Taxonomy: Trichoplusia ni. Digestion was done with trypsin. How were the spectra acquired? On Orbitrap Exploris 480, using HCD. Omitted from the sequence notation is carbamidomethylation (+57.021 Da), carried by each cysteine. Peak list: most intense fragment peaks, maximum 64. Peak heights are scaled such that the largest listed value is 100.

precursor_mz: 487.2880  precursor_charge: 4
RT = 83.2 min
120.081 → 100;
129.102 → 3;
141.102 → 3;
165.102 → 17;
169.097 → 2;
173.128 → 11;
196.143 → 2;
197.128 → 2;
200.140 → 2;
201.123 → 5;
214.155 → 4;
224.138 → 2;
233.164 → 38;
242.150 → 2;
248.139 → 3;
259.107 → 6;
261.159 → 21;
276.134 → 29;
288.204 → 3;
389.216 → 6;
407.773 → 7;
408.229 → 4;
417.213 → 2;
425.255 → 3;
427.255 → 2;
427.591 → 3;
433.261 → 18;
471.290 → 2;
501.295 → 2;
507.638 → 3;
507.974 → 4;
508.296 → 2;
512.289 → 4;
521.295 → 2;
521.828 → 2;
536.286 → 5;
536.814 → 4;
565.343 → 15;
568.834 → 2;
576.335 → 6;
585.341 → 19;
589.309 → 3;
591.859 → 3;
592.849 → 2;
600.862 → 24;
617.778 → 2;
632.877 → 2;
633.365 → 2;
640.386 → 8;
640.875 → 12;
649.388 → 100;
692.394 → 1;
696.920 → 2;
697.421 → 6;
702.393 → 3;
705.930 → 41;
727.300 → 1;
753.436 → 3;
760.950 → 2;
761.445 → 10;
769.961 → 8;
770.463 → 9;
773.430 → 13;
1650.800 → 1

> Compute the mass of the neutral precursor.
1945.123 Da [(m/z − 1.00728) × 4].

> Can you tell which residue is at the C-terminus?
Lysine, symbol K.

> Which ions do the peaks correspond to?
Imm-F = 120.081, y1-H2O = 129.102, PA-CO internal = 141.102, PA internal = 169.097, SI-CO internal = 173.128, SI internal = 201.123, QL-CO internal = 214.155, a2 = 233.164, QL internal = 242.150, FQ-CO internal = 248.139, b2 = 261.159, FQ internal = 276.134, LFQ internal = 389.216, y6(2+) = 407.773, b3 = 408.229, y11(3+) = 433.261, y8(2+) = 521.828, b4 = 536.286, y9(2+) = 565.343, y10-H2O(2+) = 591.859, y10(2+) = 600.862, y11-H2O(2+) = 640.386, y11-NH3(2+) = 640.875, y11(2+) = 649.388, y12-H2O(2+) = 696.920, y12-NH3(2+) = 697.421, y12(2+) = 705.930, y13-H2O(2+) = 760.950, y13-NH3(2+) = 761.445, y13(2+) = 769.961, y13(2+) 13C = 770.463

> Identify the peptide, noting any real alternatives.
#1 FLFQLPASIDRNIRKK (confidence 99%)